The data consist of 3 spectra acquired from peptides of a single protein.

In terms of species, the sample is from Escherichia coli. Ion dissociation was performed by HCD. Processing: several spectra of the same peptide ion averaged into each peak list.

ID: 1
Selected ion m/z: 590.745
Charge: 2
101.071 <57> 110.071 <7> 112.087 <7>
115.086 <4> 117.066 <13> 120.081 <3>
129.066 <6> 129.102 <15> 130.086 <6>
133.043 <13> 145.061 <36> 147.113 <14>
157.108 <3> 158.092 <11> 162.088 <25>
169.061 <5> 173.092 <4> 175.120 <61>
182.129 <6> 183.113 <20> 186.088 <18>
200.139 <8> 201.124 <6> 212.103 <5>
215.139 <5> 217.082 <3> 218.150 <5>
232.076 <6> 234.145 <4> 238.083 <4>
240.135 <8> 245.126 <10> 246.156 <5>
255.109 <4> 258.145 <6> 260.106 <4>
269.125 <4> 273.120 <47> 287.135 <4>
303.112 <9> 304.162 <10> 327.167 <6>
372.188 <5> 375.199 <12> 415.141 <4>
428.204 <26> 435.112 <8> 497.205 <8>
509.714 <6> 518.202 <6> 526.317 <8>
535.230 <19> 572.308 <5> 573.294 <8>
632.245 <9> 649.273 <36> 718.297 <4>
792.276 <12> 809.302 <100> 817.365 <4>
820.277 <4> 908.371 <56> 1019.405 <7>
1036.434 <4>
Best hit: SGQVC(cam)NC(cam)AER 99%
Peak annotations: 101.071 immonium Q; 112.087 immonium R-NH3; 117.066 a2+; 133.043 immonium C(cam); 145.061 b2+; 157.108 y1-H2O+; 158.092 y1-NH3+; 175.120 y1+; 186.088 internal GQ; 232.076 internal C(cam)A; 245.126 a3+; 255.109 b3-H2O+; 260.106 internal VC(cam); 273.120 b3+; 287.135 y2-NH3+; 304.162 y2+; 372.188 b4+; 375.199 y3+; 435.112 internal C(cam)NC(cam); 509.714 y8-H2O++; 518.202 y4-NH3+; 535.230 y4+; 632.245 y5-NH3+; 649.273 y5+; 792.276 y6-NH3+; 809.302 y6+; 908.371 y7+; 1019.405 y8-NH3+; 1036.434 y8+

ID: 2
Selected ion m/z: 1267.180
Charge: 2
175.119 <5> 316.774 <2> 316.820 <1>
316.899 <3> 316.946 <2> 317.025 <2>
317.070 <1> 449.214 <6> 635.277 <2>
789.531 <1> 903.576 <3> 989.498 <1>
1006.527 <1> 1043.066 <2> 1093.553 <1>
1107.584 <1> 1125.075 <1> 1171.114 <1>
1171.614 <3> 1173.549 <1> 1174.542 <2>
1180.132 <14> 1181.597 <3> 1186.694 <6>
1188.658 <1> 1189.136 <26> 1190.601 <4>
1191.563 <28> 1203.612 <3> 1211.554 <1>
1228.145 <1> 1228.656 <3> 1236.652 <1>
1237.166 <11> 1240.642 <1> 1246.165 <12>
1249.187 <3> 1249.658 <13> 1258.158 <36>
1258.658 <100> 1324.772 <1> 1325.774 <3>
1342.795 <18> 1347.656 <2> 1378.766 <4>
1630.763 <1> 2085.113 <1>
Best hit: RYEGEIIQSDRPGENILLFKR 99%
Peak annotations: 175.119 y1+; 449.214 b3+; 635.277 b5+; 789.531 y6+; 903.576 y7+; 989.498 b8+; 1043.066 y18++; 1107.584 y19++; 1171.114 b20-H2O++; 1171.614 b20-NH3++; 1173.549 b10-H2O+; 1174.542 b10-NH3+; 1180.132 b20++; 1186.694 y10+; 1189.136 y20++; 1191.563 b10+; 1258.158 parent-H2O++; 1258.658 parent-NH3++; 1324.772 y11-H2O+; 1325.774 y11-NH3+; 1342.795 y11+; 1347.656 b11+; 1630.763 b14+; 2085.113 y18+

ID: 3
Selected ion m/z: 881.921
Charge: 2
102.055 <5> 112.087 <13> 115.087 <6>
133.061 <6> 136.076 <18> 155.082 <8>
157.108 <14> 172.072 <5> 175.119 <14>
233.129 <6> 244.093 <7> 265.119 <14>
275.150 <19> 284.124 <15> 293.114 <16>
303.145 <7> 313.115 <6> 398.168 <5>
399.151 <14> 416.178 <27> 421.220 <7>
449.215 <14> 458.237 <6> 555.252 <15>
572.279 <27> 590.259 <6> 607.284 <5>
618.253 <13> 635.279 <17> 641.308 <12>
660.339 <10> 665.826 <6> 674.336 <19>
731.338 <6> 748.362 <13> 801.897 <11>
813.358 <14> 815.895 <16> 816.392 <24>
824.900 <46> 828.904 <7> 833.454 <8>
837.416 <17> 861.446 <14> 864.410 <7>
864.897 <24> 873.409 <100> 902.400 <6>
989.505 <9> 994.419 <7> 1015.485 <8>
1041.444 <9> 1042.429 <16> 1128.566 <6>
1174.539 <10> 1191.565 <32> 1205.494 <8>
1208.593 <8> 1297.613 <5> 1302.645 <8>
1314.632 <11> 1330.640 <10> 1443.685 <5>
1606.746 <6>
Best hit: RYEGEIIQSDRPGEN 99%
Peak annotations: 102.055 immonium E; 112.087 immonium R-NH3; 133.061 y1+; 136.076 immonium Y; 155.082 internal PG; 244.093 y2-H2O+; 265.119 internal YE-CO; 284.124 internal PGE; 293.114 internal YE; 303.145 b2-NH3+; 398.168 y4-H2O+; 399.151 y4-NH3+; 416.178 y4+; 421.220 a3+; 449.215 b3+; 555.252 y5-NH3+; 572.279 y5+; 607.284 a5+; 618.253 b5-NH3+; 635.279 b5+; 665.826 b11-NH3++; 674.336 b11++; 731.338 b6-NH3+; 748.362 b6+; 815.895 b14++; 816.392 b14++ 13C; 833.454 a7+; 861.446 b7+; 873.409 parent-NH3++; 902.400 y8+; 989.505 b8+; 1015.485 y9+; 1128.566 y10+; 1174.539 b10-NH3+; 1191.565 b10+; 1297.613 y12-NH3+; 1314.632 y12+; 1330.640 b11-NH3+; 1443.685 y13+; 1606.746 y14+

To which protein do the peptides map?
Lactaldehyde dehydrogenase (aldA, P25553).

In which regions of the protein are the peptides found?
RYEGEIIQSDRPGEN (121-135), RYEGEIIQSDRPGENILLFKR (121-141), SGQVCNCAER (281-290).

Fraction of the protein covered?
The sequence coverage is 31 of 479 residues, equal to 6%.